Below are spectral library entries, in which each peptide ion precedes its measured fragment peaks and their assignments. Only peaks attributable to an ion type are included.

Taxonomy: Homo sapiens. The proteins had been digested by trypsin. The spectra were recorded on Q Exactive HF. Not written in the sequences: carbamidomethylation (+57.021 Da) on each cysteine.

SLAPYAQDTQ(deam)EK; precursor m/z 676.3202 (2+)
101.071 4 immonium Q
129.102 28 y1-H2O
130.086 5 y1-NH3
136.075 12 immonium Y
141.102 4 int. AP-CO
147.113 17 y1
169.097 5 int. AP
173.128 85 a2
200.101 3 int. AQ
201.123 100 b2
233.128 34 int. PY-CO
244.092 6 int. QD
258.143 5 y2-H2O
261.124 19 int. PY
272.162 19 b3
276.155 6 y2
332.159 11 int. APY
506.243 6 y4
540.747 37 y9++
575.247 4 int. PYAQD
576.256 6 y10++
621.270 6 y5
732.300 3 y6-NH3
749.332 16 y6
820.369 58 y7
983.431 34 y8
1080.481 66 y9
1151.517 11 y10
Est. probability: 98%

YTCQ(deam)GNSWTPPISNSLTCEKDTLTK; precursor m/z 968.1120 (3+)
237.122 7 a2
247.108 2 b2-H2O
248.160 8 y2
262.085 7 int. TC
265.117 7 b2
290.079 7 int. CQ(deam)
308.196 5 int. PPI
347.101 2 int. CQ(deam)G
407.137 9 b3-H2O
425.147 7 b3
462.289 12 y4
554.189 5 b4
577.316 3 y5
705.417 3 y6
708.232 3 b6-NH3
725.258 2 b6
748.862 3 y13++
795.266 2 b7-NH3
812.285 3 b7
834.444 2 y7
853.927 6 y15++
854.422 7 y15++ M+1
893.461 9 y16-H2O++
893.954 13 y16-NH3++
902.461 100 y16++
952.985 23 y17++
981.353 2 b8-NH3
994.477 8 y8
1046.011 6 y18++
1081.402 8 b9-H2O
1082.393 8 b9-NH3
1089.536 7 y19++
1095.530 11 y9
1175.068 2 y21++
1208.606 7 y10
1239.580 2 y22++
1295.630 8 y11
1409.669 5 y12
1410.668 5 y12 M+1
1496.718 6 y13
1497.723 9 y13 M+1
1706.855 9 y15
1803.926 21 y16
Est. probability: 90%
Other contenders: YTCQGN(deam)SWTPPISNSLTCEKDTLTK (5%)